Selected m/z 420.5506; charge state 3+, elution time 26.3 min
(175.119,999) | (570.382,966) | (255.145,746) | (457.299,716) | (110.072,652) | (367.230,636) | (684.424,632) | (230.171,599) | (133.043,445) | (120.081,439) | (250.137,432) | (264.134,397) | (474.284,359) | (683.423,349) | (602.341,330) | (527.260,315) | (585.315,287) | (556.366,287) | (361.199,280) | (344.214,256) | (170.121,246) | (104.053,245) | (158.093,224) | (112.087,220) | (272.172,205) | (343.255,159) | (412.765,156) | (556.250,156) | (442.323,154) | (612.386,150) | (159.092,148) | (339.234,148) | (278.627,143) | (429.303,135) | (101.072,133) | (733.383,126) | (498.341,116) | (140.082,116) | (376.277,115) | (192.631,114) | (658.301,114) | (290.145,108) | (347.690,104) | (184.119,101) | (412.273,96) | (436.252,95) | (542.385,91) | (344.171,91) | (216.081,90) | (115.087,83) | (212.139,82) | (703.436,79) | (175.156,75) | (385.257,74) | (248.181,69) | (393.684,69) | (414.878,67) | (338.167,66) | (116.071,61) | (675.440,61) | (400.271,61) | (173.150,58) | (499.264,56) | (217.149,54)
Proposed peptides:
#1 (+229.16)-HC(+57.02)MQLWR (0.99)
Calculated monoisotopic mass: 1258.6266 Da; Share of listed intensity explained: 46%; Backbone bonds with an ion: 6 of 6; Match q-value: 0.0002; From protein: UDP-N-acetylglucosamine--peptide N-acetylglucosaminyltransferase 110 kDa subunit (Ogt, P56558); Position in protein: 33-39; Order not fixed by the main ion series: none
Explained peaks: 175.119 (y1), 110.072 (Imm-H), 367.230 (b1), 230.171 (whole tag), 133.043 (Imm-C(cam)), 264.134 (b2^2+), 474.284 (y3), 602.341 (y4), 527.260 (b2), 585.315 (y4-NH3), 361.199 (y2), 104.053 (Imm-M), 158.093 (y1-NH3), 112.087 (Imm-R-NH3), 159.092 (Imm-W), 339.234 (a1), 101.072 (Imm-Q), 733.383 (y5), 658.301 (b3), 184.119 (b1^2+), 344.171 (y2-NH3), 393.684 (b4^2+), 414.878 (p-NH3^3+), 499.264 (a2)

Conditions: Sample from Rattus norvegicus. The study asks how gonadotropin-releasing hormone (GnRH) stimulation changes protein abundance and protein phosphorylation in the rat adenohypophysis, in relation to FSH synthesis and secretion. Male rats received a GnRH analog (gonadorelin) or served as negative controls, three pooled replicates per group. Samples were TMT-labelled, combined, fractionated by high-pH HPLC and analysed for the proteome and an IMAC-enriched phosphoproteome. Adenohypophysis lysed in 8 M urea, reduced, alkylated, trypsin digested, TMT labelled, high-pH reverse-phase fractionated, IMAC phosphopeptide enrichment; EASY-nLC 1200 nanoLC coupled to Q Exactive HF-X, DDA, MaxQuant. Conditions of this sample: material: adenohypophysis; multiplexed conditions: negative control and GnRH (gonadorelin) treated. Digestion protease: trypsin. Precursors were fragmented using HCD.